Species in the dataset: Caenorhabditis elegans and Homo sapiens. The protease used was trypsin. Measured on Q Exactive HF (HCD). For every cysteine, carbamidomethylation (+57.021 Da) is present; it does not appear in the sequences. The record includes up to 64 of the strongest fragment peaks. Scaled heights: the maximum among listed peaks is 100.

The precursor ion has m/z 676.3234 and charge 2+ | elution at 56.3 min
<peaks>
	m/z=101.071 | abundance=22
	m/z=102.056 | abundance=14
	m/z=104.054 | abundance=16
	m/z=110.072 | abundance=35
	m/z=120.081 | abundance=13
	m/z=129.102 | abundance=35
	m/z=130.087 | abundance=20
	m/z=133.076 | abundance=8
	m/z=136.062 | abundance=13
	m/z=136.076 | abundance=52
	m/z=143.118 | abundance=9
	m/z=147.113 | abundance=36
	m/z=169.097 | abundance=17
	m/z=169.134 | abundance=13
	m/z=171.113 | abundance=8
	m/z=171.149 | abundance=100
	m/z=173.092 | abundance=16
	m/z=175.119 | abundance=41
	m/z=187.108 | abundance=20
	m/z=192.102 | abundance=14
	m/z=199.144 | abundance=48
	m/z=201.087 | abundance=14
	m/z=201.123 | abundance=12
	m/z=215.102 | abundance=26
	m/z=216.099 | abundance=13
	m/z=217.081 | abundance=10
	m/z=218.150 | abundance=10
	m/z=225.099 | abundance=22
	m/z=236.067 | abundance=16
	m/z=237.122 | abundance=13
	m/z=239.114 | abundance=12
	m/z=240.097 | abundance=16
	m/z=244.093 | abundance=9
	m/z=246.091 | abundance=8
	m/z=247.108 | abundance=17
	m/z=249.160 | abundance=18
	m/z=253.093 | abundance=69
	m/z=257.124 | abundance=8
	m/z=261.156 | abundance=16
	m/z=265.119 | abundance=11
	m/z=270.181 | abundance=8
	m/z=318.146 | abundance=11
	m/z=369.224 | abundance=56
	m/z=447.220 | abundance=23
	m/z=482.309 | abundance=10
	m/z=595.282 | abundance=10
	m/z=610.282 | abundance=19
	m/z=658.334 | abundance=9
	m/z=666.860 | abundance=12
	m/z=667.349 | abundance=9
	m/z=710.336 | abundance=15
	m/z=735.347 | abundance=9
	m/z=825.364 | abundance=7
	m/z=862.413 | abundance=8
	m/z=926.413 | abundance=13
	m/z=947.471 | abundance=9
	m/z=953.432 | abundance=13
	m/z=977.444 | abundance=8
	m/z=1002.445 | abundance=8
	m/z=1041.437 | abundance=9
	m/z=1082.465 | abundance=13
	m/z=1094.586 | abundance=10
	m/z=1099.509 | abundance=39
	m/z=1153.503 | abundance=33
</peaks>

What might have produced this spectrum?
VVAEDDLYGENK
Estimated probability: 0.99

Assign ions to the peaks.
171.149 (a2) | 136.076 (imm. Y) | 199.144 (b2) | 147.113 (y1) | 129.102 (y1-H2O) | 1153.503 (y10) | 447.220 (y4) | 130.087 (y1-NH3) | 610.282 (y5) | 261.156 (y2) | 102.056 (imm. E) | 1082.465 (y9) | 270.181 (b3)

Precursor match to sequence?
The expected m/z is 676.3224, making the error +1.4 ppm.

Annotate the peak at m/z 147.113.
m/z 147.113 represents y1, namely the last residue (K), charge 1+.

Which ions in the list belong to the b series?
b2 and b3.

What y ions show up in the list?
y1, y2, y4, y5, y9 and y10.